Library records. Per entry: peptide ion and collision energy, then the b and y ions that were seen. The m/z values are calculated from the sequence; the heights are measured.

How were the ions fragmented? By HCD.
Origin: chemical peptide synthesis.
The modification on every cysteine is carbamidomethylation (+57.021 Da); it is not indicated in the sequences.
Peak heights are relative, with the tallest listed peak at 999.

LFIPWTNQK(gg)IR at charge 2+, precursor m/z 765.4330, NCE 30
175.119 30 y1
261.160 509 b2
288.203 20 y2
374.244 20 b3
530.288 40 y7^2
578.815 999 y8^2
635.357 160 y9^2
658.399 30 y4
772.442 70 y5
873.490 250 y6
1059.569 110 y7
1156.622 839 y8
1269.706 30 y9

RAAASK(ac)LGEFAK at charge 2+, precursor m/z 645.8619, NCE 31
147.113 440 y1
218.150 430 y2
299.183 20 b3
314.182 60 b6^2
365.218 370 y3
370.220 50 b4
370.724 100 b7^2
399.235 190 b8^2
457.252 50 b5
463.756 180 b9^2
494.261 60 y4
537.291 60 b10^2
551.282 170 y5
572.809 20 b11^2
627.357 360 b6
664.366 70 y6
740.441 340 b7
797.463 220 b8
834.472 30 y7
921.504 30 y8
926.505 999 b9
992.541 10 y9
1063.578 20 y10
1073.574 400 b10
1134.615 40 y11
1144.611 450 b11

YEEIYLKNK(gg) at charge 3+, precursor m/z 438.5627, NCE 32
261.156 420 y1
293.113 999 b2
375.199 310 y2
422.156 779 b3
503.294 450 y3
535.240 260 b4
616.378 330 y4
698.303 70 b5
779.441 440 y5
892.525 90 y6

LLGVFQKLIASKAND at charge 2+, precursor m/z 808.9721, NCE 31
227.175 599 b2
248.088 200 y2
284.197 999 b3
319.125 110 y3
383.265 330 b4
447.220 310 y4
530.334 100 b5
534.252 440 y5
605.289 609 y6
617.843 160 y11^2
658.392 130 b6
667.377 60 y12^2
685.432 300 b13^2
695.888 380 y13^2
718.373 290 y7
742.453 250 b14^2
786.487 300 b7
831.457 370 y8
899.571 390 b8
959.552 290 y9
1012.655 280 b9
1083.693 200 b10
1087.611 200 y10
1170.724 140 b11
1234.679 320 y11
1390.769 180 y13

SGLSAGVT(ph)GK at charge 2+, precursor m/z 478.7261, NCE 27
145.061 100 b2
147.113 70 y1
204.134 60 y2
258.145 260 b3
345.177 110 b4
350.157 20 y7^2
385.148 40 y3
406.699 70 y8^2
416.214 40 b5
473.235 20 b6
484.217 20 y4
541.238 350 y5
572.304 10 b7
612.275 370 y6
699.307 999 y7
812.391 60 y8
869.413 50 y9

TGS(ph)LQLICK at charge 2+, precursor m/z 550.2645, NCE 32
147.113 220 y1
159.076 210 b2
307.143 999 y2
326.075 80 b3
331.189 30 y5^2
387.731 10 y6^2
420.228 420 y3
533.312 629 y4
567.217 30 b5
661.370 460 y5
680.302 20 b6
774.454 180 y6
941.453 70 y7
998.474 20 y8